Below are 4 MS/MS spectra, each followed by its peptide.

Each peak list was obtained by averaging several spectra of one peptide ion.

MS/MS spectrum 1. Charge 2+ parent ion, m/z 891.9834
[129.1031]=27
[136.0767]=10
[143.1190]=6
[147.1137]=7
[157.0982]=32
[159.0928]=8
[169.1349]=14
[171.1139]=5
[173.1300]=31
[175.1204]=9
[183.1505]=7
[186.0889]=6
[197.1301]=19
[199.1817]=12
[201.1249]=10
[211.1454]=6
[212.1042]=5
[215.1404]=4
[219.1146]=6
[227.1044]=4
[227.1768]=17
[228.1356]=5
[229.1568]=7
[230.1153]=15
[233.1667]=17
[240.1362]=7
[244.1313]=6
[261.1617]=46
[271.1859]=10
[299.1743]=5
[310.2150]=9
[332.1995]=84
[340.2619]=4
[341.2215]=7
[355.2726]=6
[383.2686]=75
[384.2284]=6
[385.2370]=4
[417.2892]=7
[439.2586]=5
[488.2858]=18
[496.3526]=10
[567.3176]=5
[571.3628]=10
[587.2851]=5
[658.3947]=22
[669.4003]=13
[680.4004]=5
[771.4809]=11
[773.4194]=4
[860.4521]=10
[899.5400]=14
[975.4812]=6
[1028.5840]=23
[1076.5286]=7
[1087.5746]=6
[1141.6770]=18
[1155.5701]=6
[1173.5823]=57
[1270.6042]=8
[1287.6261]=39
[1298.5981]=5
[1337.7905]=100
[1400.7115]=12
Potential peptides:
* [+43.0058]-ILLINPTDSDAVGNAVK - 0.99
Chemical formula: C77H131N21O27 | Intensity explained: 38%
Annotated peaks:
383.2686: b3
1173.5823: y12
1287.6261: y13
157.0982: b1
129.1031: a1
658.3947: y7
488.2858: y5
1400.7115: y14
860.4521: y9
496.3526: b4
1270.6042: y13-NH3
147.1137: y1
229.1568: y2-NH3
1076.5286: y11
341.2215: int(LIN)
975.4812: y10
355.2726: a3
1155.5701: y12-H2O
228.1356: int(AVG)
340.2619: int(LLI)
773.4194: y8

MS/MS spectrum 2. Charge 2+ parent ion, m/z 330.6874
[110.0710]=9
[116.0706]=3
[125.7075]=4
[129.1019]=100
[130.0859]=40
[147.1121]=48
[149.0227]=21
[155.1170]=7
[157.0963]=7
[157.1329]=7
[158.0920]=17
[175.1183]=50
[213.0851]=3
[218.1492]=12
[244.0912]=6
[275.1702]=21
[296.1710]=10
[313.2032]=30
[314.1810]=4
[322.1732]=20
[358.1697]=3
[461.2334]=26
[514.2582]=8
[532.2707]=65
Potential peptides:
* KAGEGAK - 0.99
Chemical formula: C27H49N9O10 | Intensity explained: 66%
Annotated peaks:
129.1019: y1-H2O
532.2707: y6
147.1121: y1
130.0859: y1-NH3
461.2334: y5
275.1702: y3
322.1732: parent-NH3 2+
218.1492: y2
514.2582: b6
244.0912: int(GEG)

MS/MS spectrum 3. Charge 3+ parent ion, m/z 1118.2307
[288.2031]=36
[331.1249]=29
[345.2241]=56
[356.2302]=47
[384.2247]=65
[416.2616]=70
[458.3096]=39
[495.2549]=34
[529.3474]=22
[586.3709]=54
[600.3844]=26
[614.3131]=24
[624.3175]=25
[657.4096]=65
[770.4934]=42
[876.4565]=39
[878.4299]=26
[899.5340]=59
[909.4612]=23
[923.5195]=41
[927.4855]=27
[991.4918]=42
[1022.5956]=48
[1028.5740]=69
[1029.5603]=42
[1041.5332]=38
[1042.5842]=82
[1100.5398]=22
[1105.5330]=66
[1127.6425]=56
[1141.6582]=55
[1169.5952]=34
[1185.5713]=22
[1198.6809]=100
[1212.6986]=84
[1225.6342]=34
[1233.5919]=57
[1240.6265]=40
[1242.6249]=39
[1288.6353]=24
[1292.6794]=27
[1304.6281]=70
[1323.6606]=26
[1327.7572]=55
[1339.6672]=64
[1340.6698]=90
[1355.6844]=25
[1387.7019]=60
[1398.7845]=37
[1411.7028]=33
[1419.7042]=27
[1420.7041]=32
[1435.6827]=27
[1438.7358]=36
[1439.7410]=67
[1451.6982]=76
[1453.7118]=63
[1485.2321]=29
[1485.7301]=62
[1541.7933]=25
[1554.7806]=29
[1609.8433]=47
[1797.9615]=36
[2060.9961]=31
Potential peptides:
* GLNVMQNLLTAHPDVQAVFAQNDEM[+15.9949]ALGALR - 0.85
Chemical formula: C144H234N42O46S2 | Intensity explained: 36%
Annotated peaks:
1451.6982: y13
1304.6281: y12
416.2616: y4
1105.5330: y10
384.2247: b4
1485.7301: y27 2+ iso1
1387.7019: y13-CH4SO
1233.5919: y11
356.2302: a4
991.4918: y9
1240.6265: y12-CH4SO
876.4565: y8
1041.5332: y10-CH4SO
288.2031: y2
1169.5952: y11-CH4SO
2060.9961: y19
1485.2321: y27 2+
1292.6794: b12
927.4855: y9-CH4SO
1419.7042: y26 2+
600.3844: y6
1355.6844: y25 2+
529.3474: y5
1185.5713: y22 2+

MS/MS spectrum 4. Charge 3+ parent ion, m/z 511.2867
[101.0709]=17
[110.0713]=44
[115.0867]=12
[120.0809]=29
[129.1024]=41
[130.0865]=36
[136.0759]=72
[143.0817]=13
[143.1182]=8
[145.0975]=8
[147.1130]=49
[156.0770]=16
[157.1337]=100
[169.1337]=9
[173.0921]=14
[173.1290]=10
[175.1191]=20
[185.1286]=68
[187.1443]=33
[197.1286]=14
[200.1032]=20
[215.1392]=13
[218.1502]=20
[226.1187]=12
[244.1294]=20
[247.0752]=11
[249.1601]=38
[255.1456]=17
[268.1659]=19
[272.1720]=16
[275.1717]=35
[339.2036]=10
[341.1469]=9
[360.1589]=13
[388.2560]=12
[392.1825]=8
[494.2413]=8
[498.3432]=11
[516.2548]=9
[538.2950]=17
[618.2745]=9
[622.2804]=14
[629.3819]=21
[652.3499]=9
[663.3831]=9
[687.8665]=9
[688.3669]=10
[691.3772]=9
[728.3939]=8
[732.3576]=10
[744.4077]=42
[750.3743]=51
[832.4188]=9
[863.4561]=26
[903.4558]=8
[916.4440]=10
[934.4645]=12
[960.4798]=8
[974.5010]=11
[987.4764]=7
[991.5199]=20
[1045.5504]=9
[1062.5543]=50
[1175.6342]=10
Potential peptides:
* LAATIAQLPDQIGAK plus a sodium ion in place of a proton (+21.982 Da), site not determined - 0.99
Annotated peaks:
157.1337: a2
185.1286: b2
750.3743: y7
1062.5543: y10
147.1130: y1
129.1024: y1-H2O
130.0865: y1-NH3
275.1717: y3
187.1443: int(TI-CO)
863.4561: y8
200.1032: int(AQ)
218.1502: y2
991.5199: y9
244.1294: int(AAT)
101.0709: Imm-Q
197.1286: int(TI-H2O)
173.0921: int(AT)
215.1392: int(TI)
143.0817: int(AA)
388.2560: y4
115.0867: int(AA-CO)
226.1187: int(AAT-H2O)
974.5010: y9-NH3
1175.6342: y11
339.2036: b4-H2O
145.0975: int(AT-CO)

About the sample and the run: The sample was obtained from Escherichia coli. Fragmented using HCD.